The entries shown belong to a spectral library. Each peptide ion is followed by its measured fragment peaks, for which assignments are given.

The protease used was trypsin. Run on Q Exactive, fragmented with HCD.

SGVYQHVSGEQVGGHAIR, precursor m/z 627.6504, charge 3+
101.071	21	imm Q
102.055	15	imm E
110.072	25	imm H
115.087	11	?
120.081	5	?
129.102	24	?
130.087	6	?
136.076	55	imm Y
147.113	16	?
157.095	11	?
157.109	10	y1-H2O
175.119	39	y1
201.123	6	?
209.141	6	int HV-CO
226.119	40	b3-H2O
230.114	14	?
231.098	12	?
232.141	11	?
235.144	5	?
237.135	12	int HV
244.129	24	b3
248.161	11	?
248.653	15	y4++
250.118	21	?
278.114	12	?
286.148	10	?
301.520	12	?
305.676	14	y6++
347.169	11	?
348.119	10	?
355.161	14	?
355.206	7	y7++
359.242	10	y3
403.148	6	?
410.731	6	y8-NH3++
460.254	6	?
553.324	14	y5
555.788	12	y11++
586.770	6	b11++
610.247	9	?
610.344	100	y6
611.236	6	?
636.271	6	?
672.310	6	b6
673.853	23	y13++
709.409	32	y7
714.804	6	?
729.369	13	y14-NH3++
763.335	5	?
771.380	11	b7
790.393	22	?
818.842	14	?
819.393	14	?
820.433	5	y8-NH3
837.464	6	y8
859.409	11	?
860.414	20	?
861.414	26	?
976.440	14	?
1010.444	5	?
1044.468	20	b10
1110.561	24	y11
1172.541	13	b11
1192.445	5	?
Confidence in the match: almost certain, 99%

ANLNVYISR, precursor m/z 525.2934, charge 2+
110.072	50	?
120.081	32	?
127.087	6	?
129.103	33	?
130.087	22	?
136.076	100	imm Y
141.066	14	?
143.118	11	?
147.044	8	?
147.113	34	?
155.082	31	?
158.093	9	a2
159.091	11	?
169.061	18	b2-NH3
173.129	15	?
175.119	25	y1
186.087	70	b2
199.181	9	?
200.140	11	int NL-CO
201.141	13	?
218.150	13	?
228.134	16	int NL
233.129	11	?
246.181	7	?
253.093	8	?
254.151	6	?
257.129	7	?
261.124	7	?
262.152	21	y2
268.165	12	?
281.162	6	b3-H2O
299.172	10	b3
322.153	8	?
341.219	27	?
351.168	10	?
375.236	22	y3
396.187	10	b4-NH3
411.729	16	?
425.743	22	?
470.921	15	?
471.255	17	?
474.287	7	?
480.259	10	?
492.225	7	?
538.300	58	y4
540.768	12	?
572.300	48	?
589.310	8	?
597.323	11	?
605.303	10	?
637.367	41	y5
645.339	7	?
657.353	17	?
676.330	11	?
705.879	12	?
706.370	12	?
713.419	6	?
734.392	9	y6-NH3
751.412	64	y6
774.363	11	?
813.363	6	?
822.449	34	?
864.494	34	y7
989.507	11	?
Confidence in the match: highly likely, 90%